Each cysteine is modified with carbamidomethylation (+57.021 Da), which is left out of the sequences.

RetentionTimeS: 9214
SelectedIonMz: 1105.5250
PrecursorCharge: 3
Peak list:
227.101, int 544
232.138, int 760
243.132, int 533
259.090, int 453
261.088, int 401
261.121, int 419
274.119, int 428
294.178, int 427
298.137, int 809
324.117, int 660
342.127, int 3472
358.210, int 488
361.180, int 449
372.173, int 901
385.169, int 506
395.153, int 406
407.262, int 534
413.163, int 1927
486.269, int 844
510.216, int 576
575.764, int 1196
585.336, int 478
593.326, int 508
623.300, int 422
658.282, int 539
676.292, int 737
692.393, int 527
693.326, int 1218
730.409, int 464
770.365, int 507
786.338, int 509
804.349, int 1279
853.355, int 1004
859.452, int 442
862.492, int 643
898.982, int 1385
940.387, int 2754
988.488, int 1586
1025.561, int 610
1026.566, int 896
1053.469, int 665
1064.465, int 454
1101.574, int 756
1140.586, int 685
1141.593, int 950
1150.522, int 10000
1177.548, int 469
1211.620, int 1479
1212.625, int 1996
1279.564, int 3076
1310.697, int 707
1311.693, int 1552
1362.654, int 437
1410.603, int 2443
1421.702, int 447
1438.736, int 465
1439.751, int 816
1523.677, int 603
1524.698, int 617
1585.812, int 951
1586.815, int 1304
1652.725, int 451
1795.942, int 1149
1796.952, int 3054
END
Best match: LCSESVQPYLGSVLEELMEPISCGFQEGR, probable, 90%
Modified residues: only the fixed ones
Elemental formula: C142H224N36O49S3
Calculated mass: 3313.5305 Da
Error: +6.8 ppm
Share of listed intensity explained: 47%
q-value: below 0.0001
Protein: Niban apoptosis regulator 1a (niban1a, A0A671URX7)
Protein's organism: Sparus aurata
Precursor neutral mass: 3313.553 Da
Residues whose order the peaks leave open: L1-C2, S3-V6, P8-Y9, G11-E15, G24-Q26, G28-R29
Explained peaks:
227.101: internal EP
232.138: y2
243.132: internal LE
259.090: internal EE
261.088: internal ME
261.121: internal PY
274.119: b2
361.180: y3
372.173: internal LEE
575.764: y10^2
658.282: b6-H2O
676.292: b6
693.326: y6
786.338: b7-H2O
804.349: b7
853.355: y7
940.387: y8
1053.469: y9
1064.465: b9
1150.522: y10
1177.548: b10
1279.564: y11
1410.603: y12
1523.677: y13
1652.725: y14
Looks chimeric with: DPEAPIFQVADYGLVADLFK (2+), giving y2 294.178, b3 342.127, y3 407.262, b4 413.163, b5 510.216, y5 593.326, b6 623.300, y6 692.393, b7 770.365, y8 862.492, y9 1025.561, y10 1140.586, y11 1211.620, y12 1310.697, y14 1585.812, y16 1795.942

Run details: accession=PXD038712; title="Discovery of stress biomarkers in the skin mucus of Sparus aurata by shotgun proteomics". Sample: Sparus aurata. Sample conditions: material: skin mucus; treatment: hypoxia. Cleavage enzyme: trypsin. Spectra from Q Exactive.